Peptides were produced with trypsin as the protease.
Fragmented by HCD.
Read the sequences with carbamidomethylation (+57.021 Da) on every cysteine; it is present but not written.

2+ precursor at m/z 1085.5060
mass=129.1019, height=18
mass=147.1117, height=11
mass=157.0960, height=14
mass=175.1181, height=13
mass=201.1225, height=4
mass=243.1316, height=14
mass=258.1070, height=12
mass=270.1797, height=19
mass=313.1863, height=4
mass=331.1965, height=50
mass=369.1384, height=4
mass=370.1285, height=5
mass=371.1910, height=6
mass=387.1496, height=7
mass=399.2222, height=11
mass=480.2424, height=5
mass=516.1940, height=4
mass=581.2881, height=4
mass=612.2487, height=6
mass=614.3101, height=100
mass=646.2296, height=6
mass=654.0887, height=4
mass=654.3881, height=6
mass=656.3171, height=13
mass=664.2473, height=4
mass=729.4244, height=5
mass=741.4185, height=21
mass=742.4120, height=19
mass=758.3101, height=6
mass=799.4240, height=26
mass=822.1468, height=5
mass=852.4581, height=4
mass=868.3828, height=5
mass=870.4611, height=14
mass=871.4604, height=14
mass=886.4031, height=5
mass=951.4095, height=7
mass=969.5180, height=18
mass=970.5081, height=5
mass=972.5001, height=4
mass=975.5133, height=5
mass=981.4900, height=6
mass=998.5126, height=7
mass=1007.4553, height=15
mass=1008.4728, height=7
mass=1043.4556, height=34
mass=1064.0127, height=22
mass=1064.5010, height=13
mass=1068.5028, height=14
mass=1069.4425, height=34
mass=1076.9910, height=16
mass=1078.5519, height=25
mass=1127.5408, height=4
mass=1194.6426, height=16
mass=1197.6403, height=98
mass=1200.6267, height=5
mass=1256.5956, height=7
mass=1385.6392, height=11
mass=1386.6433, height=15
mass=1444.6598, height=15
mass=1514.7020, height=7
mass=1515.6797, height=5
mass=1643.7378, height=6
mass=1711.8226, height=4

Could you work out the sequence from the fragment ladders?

At charge 2+, a precursor m/z of 1085.5060 gives a neutral mass of 2168.997 Da.

y ions, from the C-terminus, starting at water plus a proton (19.018):
y1 147.1117: +128.0939 = K
y3 331.1965: +184.0848 = possibly P + S
y 614.3101: +283.1136 = possibly P + W
y 742.4120: +128.1019 = K
y 799.4240: +57.0120 = G
y 870.4611: +71.0371 = A
y 998.5126: +128.0515 = Q
y 1127.5408: +129.0282 = E
y 1256.5956: +129.0548 = E
y 1385.6392: +129.0436 = E
y 1643.7378: +258.0986 = maybe E + E
From the last y ion up to MH+: 526.27 = a gap of unknown composition

b series, reading in from the N-terminus, initial value a proton (1.007):
b 157.0960: +156.0887 = possibly R, or G + V
b 270.1797: +113.0837 = L/I
b 399.2222: +129.0425 = E
b 656.3171: +257.0949 = possibly C(+57.02) + P, or E + Q
b 1043.4556: +387.1385 = a gap of unknown composition

From b 399.2222, y 1643.7378 and the neutral mass: 128.05 = Q
From b 656.3171, y 1643.7378 and the neutral mass: 129.04 = E
From b 656.3171, y 1385.6392 and the neutral mass: 129.06 = E

Sequence with mass gaps: <gap 156.0887>LEQEEEEEQAGK<gap 283.1136><gap 184.0848>K. L stands for leucine or isoleucine, which have the same mass.

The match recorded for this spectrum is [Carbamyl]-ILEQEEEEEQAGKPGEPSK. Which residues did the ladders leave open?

156.0887: [Carbamyl]-I, 156.090 by calculation
283.1136: PGE, 283.117 by calculation
184.0848: PS, 184.085 by calculation
Calculated mass 2169.007 Da; observed 2168.997 Da.

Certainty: very high
Matched peaks: {"129.10": "a1", "147.11": "y1", "157.10": "b1", "243.13": "int(LE)", "258.11": "int(EQ)", "270.18": "b2", "313.19": "y3-H2O", "331.20": "y3", "369.14": "int(EQE-H2O)", "371.19": "int(LEQ)", "387.15": "int(EQE)", "399.22": "b3", "516.19": "int(EQEE)", "614.31": "y6", "656.32": "b5", "742.41": "y7", "799.42": "y8", "852.46": "y9-H2O", "870.46": "y9", "871.46": "y9 isotope", "886.40": "y16(2+)", "981.49": "y10-NH3", "998.51": "y10", "1007.46": "y18(2+)", "1043.46": "b8", "1076.99": "precursor-NH3(2+)", "1127.54": "y11", "1256.60": "y12", "1385.64": "y13", "1386.64": "y13 isotope", "1514.70": "y14", "1643.74": "y15"}